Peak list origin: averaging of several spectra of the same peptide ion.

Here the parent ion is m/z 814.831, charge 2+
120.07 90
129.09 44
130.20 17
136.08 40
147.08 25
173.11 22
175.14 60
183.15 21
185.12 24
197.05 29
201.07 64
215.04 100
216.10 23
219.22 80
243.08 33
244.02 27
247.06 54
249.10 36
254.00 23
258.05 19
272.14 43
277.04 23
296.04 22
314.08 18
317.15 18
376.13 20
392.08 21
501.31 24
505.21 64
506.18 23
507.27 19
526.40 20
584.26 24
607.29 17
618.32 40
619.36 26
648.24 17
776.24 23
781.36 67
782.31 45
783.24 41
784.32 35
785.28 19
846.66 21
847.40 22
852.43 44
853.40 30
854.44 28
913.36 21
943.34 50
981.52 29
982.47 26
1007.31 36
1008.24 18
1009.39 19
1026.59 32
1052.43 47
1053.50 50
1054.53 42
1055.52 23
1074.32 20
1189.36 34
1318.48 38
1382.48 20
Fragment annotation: 175.14 y1, 501.31 y3, 648.24 y4, 776.24 y5, 847.40 y6, 1007.31 y7, 1382.48 y10, 247.06 b2, 376.13 b3, 981.52 b8, 219.22 a2, 120.07 imm(F), 136.08 imm(Y), 1008.24 y7 isotope
Possible peptides: {"VFEDMC[Carbamidomethyl]AQM[Oxidation]YYR": 0.99}
Monoisotopic mass: 1627.6469 Da
Matched intensity: 25%
Cleavages seen: 8 of 11
Residues the ladder does not order: V1-F2, D4-M5

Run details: Taxon: Zea mays. The fragments were produced by HCD. Fragment m/z values are accurate only to about 0.5.